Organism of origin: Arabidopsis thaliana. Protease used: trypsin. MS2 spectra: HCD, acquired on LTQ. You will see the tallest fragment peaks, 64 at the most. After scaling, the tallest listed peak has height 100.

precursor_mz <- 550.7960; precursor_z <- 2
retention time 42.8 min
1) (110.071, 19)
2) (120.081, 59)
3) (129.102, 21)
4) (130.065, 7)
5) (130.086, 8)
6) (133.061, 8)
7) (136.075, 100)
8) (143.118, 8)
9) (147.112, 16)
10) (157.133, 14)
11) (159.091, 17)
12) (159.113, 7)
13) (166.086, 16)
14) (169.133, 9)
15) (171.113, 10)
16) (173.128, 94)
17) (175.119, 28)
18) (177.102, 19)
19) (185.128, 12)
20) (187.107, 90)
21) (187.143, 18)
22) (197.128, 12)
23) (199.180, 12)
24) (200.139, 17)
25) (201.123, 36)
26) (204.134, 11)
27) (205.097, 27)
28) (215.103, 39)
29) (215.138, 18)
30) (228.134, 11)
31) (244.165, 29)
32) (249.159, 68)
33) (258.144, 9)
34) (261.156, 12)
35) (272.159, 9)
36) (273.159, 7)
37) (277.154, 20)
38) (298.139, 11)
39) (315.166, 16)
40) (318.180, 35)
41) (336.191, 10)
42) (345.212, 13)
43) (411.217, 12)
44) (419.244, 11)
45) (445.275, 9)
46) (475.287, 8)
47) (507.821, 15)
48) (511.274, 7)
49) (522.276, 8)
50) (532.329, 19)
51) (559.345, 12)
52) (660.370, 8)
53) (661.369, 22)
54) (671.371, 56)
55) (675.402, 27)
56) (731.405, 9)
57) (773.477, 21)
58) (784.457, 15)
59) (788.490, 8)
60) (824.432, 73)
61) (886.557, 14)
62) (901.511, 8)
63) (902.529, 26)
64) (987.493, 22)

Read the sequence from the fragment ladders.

Taking the precursor at m/z 550.7960 with its charge of 2+, we get a neutral mass of 1099.577 Da.

The y series is read from the C-terminus and starts from water plus a proton (19.018):
y1 175.119: +156.101 = R
y3 419.244: +244.125 = perhaps F + P, or L/I + M (order unknown)
y4 532.329: +113.085 = L/I
y5 661.369: +129.040 = E
y6 824.432: +163.063 = Y
y7 987.493: +163.061 = Y
How far from the last y ion to MH+? 113.09 = L/I

These singly charged ions give only part of the sequence: LYYEL<gap 244.125>R. I and L are not distinguished.

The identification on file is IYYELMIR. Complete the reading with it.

MI weighs 244.125, for the gap of 244.125.
Peptide mass: 1099.574 Da (calculated).

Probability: 0.99
Fragment assignments: 136.08 = imm Y; 175.12 = y1; 249.16 = a2; 277.15 = b2; 419.24 = y3; 532.33 = y4; 661.37 = y5; 824.43 = y6; 987.49 = y7
Likely interfering peptide: DVLTITLTPK, charge 2, m/z 550.83; its peaks: 147.11 = y1; 215.10 = b2; 244.17 = y2; 345.21 = y3; 559.35 = y5; 773.48 = y7; 886.56 = y8